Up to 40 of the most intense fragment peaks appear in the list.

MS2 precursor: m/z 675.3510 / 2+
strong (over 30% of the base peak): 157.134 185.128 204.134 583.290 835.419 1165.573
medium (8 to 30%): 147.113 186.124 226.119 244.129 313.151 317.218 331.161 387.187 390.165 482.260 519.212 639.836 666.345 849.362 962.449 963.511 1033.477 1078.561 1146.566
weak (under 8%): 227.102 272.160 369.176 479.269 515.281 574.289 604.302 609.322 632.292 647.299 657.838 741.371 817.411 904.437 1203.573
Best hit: ALSDKPEYEIGK
P(correct): 99%
Modifications: none; Monoisotopic mass: 1348.6874 Da; Precursor mass error: +0.0 ppm; Matched intensity: 89%; Cleavages seen: 10 of 11; Source protein: transketolase (RvY_05085-1, A0A1D1V0K1); Residues: 313-324; Neutral mass: 1348.687 Da; Cleavage: one end was not made by the enzyme; Order not shown by the fragments: P6-E7
Annotation: [(147.113, "y1"), (204.134, "y2"), (317.218, "y3"), (609.322, "y5"), (835.419, "y7"), (963.511, "y8"), (482.260, "y8^2"), (1165.573, "y10"), (583.290, "y10^2"), (639.836, "y11^2"), (185.128, "b2"), (272.160, "b3"), (387.187, "b4"), (515.281, "b5"), (741.371, "b7"), (904.437, "b8"), (1033.477, "b9"), (1146.566, "b10"), (1203.573, "b11"), (186.124, "y2-H2O"), (817.411, "y7-H2O"), (574.289, "y10-H2O^2"), (369.176, "b4-H2O"), (157.134, "a2"), (666.345, "p-H2O^2"), (227.102, "internal PE"), (244.129, "internal DK"), (313.151, "internal SDK-H2O"), (331.161, "internal SDK"), (390.165, "internal PEY"), (632.292, "internal PEYEI")]

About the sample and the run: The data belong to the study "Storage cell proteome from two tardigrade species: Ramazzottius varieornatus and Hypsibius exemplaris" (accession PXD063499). The study covers Ramazzottius varieornatus and Hypsibius exemplaris. The sample: material: storage cells; treatment: starved 48 h. The proteins were cleaved with trypsin. Measured on Orbitrap Exploris 480 (HCD).